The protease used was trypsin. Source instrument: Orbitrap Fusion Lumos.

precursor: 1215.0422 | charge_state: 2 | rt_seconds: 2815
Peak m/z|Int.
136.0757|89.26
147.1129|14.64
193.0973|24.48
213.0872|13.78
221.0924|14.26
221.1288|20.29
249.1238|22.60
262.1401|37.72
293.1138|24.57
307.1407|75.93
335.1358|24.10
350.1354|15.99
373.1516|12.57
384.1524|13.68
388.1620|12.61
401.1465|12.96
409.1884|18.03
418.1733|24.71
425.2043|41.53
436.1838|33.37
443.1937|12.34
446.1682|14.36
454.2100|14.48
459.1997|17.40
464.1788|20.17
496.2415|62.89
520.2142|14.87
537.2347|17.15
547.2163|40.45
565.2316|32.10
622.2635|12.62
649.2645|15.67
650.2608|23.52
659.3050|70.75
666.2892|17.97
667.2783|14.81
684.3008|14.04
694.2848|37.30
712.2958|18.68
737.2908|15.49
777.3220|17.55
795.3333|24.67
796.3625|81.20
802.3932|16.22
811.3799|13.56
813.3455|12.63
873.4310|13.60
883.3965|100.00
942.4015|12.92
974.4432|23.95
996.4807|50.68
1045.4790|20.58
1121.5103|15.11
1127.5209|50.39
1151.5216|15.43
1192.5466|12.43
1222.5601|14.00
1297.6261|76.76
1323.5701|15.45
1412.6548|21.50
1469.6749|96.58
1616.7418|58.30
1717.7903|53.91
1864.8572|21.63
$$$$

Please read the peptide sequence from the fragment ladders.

From precursor m/z 1215.0422 and charge 2+, the neutral mass comes to 2428.070 Da.

With water plus a proton (19.018) as the starting point, the y ladder from the C-terminus reads:
y1 147.1129: +128.0951 = K
y2 262.1401: +115.0272 = D
y3 425.2043: +163.0642 = Y
y4 496.2415: +71.0372 = A
y5 659.3050: +163.0635 = Y
y6 796.3625: +137.0575 = H
y7 883.3965: +87.0340 = S
y8 996.4807: +113.0842 = L/I
y9 1127.5209: +131.0402 = M
y11 1297.6261: +170.1052 = maybe A + V, or G + L/I; order not shown
y12 1412.6548: +115.0287 = D
y13 1469.6749: +57.0201 = G
y14 1616.7418: +147.0669 = F
y15 1717.7903: +101.0485 = T
y16 1864.8572: +147.0669 = F
The whole peptide (MH+) lies 564.22 above the last y ion, matching a gap, not read here

b ions: N-terminus first, starting mass one proton (1.007):
b ion 335.1358: +334.1285 = a gap, not read here
b ion 464.1788: +129.0430 = E
b ion 565.2316: +101.0528 = T
b ion 712.2958: +147.0642 = F
b ion 813.3455: +101.0497 = T

Result: [gap 334.1285]ETFTFGD[gap 170.1052]MLSHYAYDK, incomplete where a mass is shown. Each L may be isoleucine.

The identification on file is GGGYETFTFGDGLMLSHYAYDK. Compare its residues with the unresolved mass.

334.1285 Da is GGGY, whose residues add up to 334.128.
170.1052 Da is GL, whose residues add up to 170.106.
The peptide's calculated mass is 2428.068 Da.

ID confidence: 0.99
Assignments:
147.1129 y1
262.1401 y2
425.2043 y3
496.2415 y4
659.3050 y5
796.3625 y6
883.3965 y7
996.4807 y8
1127.5209 y9
1297.6261 y11
1412.6548 y12
1469.6749 y13
1616.7418 y14
1717.7903 y15
1864.8572 y16
335.1358 b4
464.1788 b5
565.2316 b6
712.2958 b7
813.3455 b8
446.1682 b5-H2O
547.2163 b6-H2O
694.2848 b7-H2O
795.3333 b8-H2O
942.4015 b9-H2O
307.1407 a4
436.1838 a5
537.2347 a6
684.3008 a7
193.0973 int GY-CO
221.0924 int GY
221.1288 int TF-CO
249.1238 int TF
293.1138 int YE
350.1354 int GYE
388.1620 int SHY
459.1997 int SHYA
136.0757 immonium Y